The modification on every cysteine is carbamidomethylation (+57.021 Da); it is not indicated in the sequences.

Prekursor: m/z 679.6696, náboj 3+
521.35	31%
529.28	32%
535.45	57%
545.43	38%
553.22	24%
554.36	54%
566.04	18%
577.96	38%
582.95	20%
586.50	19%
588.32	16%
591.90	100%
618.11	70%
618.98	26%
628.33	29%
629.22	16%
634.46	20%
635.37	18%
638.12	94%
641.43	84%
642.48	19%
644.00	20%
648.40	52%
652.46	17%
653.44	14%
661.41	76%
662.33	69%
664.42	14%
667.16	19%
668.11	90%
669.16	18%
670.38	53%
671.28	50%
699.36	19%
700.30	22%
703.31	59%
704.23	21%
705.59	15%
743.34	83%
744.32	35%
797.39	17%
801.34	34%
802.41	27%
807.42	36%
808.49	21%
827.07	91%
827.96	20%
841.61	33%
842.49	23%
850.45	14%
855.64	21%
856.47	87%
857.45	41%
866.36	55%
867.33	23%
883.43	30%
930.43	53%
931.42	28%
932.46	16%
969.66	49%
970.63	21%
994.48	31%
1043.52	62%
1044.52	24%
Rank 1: DRNSTEYKLETFGSVYK, probability 0.99
Chemical formula: C90H137N23O31
Theoretical neutral mass: 2035.9851 Da
Matched intensity: 29%
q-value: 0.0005
Neutral mass: 2035.987 Da
Order not shown by the fragments: D1-R2, N3-E6, G13-K17
Assigned peaks: {"553.22": "y5", "700.30": "y6", "801.34": "y7", "930.43": "y8", "1043.52": "y9", "586.50": "y10++", "668.11": "y11++", "883.43": "y15++", "703.31": "b6", "866.36": "b7", "994.48": "b8", "554.36": "b9++", "743.34": "b12++", "704.23": "b6 M+1", "867.33": "b7 M+1", "931.42": "y8 M+1", "1044.52": "y9 M+1"}

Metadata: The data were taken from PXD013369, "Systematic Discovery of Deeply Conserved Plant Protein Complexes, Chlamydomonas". Derived from Chlamydomonas reinhardtii. Recorded for this sample: run type: fraction series; strain: UTEX 2337 (cell wall-less); material: whole cells; extract: nuclear extract (CelLytic PN kit); method: size exclusion fractionation (BioSep-SEC-s4000), Orbitrap Fusion; fraction: 14. Cleavage enzyme: trypsin. Low-resolution MS/MS; allow 0.5 m/z on fragment masses.